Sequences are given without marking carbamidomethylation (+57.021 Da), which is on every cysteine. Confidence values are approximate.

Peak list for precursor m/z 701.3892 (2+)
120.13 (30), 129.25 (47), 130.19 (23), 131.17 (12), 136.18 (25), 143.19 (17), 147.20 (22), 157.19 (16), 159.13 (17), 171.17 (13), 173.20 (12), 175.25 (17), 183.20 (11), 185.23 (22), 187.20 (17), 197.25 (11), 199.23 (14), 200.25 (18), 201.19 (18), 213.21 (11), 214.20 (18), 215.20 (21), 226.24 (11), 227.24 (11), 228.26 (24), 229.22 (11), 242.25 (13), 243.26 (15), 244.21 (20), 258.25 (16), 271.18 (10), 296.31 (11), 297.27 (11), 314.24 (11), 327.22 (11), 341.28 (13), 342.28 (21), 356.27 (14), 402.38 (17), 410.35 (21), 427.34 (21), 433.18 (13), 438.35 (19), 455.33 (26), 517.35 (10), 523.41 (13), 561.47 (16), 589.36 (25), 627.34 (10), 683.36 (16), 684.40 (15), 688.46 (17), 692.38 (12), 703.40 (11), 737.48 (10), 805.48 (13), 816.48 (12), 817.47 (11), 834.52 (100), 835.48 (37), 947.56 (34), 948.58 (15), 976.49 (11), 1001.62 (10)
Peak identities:
- 147.20: y1 +K
- 402.38: y4 +GVV
- 517.35: y5 +D
- 737.48: y7 +GY
- 834.52: y8 +P
- 947.56: y9 +I
- 129.25: b2 +AG
- 228.26: b3 +V
- 342.28: b4 +N
- 455.33: b5 +I
- 816.48: y8-H2O
- 438.35: b5-NH3
- 200.25: a3
- 314.24: a4
- 427.34: a5
- 692.38: precursor-H2O++
- 136.18: imm Y
- 835.48: y8 isotope
- 948.58: y9 isotope
Proposed sequence: AGVNIIPGYDGVVK
Assignment confidence: 99%
Elemental formula: C64H104N16O19
Precursor mass error: -1.8 ppm
Intensity explained: 42%
Protein match: Uncharacterized protein (A0A913YFW5)
Location: 170-183
Measured neutral mass: 1400.764 Da

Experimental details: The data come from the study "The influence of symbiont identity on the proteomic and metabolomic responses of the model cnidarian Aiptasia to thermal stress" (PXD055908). Derived from Exaiptasia diaphana. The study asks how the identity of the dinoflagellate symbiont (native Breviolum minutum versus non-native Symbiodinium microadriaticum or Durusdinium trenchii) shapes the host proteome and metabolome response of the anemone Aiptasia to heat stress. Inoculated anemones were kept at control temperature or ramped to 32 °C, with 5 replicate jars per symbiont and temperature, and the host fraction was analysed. Experimental condition: material: host tissue fraction (symbionts removed). The peptides result from digestion with trypsin. The fragmentation method was HCD, and the measurements were made on Orbitrap Fusion Lumos. Expect fragment mass errors of up to 0.5 m/z.